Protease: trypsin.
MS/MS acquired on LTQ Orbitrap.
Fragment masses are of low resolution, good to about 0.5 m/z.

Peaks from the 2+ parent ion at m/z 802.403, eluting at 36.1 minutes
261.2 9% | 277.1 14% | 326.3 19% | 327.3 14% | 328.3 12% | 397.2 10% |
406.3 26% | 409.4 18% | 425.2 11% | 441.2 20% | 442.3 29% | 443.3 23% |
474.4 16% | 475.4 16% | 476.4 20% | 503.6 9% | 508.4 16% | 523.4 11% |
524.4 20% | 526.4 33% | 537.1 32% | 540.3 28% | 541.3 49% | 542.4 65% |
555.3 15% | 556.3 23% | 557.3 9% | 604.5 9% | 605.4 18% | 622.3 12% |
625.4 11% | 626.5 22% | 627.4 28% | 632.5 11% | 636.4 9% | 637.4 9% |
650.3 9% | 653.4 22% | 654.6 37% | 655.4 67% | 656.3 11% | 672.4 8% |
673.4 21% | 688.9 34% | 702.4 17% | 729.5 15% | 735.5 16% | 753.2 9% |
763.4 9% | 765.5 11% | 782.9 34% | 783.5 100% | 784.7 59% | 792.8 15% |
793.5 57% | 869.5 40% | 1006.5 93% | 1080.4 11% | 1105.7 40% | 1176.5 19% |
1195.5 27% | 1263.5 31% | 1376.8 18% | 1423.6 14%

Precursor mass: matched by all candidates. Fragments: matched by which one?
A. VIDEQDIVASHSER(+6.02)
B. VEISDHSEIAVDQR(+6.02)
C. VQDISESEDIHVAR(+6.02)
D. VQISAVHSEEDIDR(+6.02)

D, peptide VQISAVHSEEDIDR(+6.02). How many b and y ions does each candidate match? 5 for A, 4 for B, 6 for C and 20 for D.

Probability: 0.99
Fragment matches: y8 = 1006.5 | parent-H2O++ = 793.5 | y9 = 1105.7 | y7 = 869.5 | y12++ = 688.9 | y11 = 1263.5 | b11 = 1195.5 | y5 = 653.4 | b9++ = 476.4 | y4 = 524.4 | y10 = 1176.5 | y3 = 409.4 | y12 = 1376.8 | b7 = 735.5 | b13 = 1423.6 | b10 = 1080.4 | y11++ = 632.5 | y13++ = 753.2 | y5-NH3 = 636.4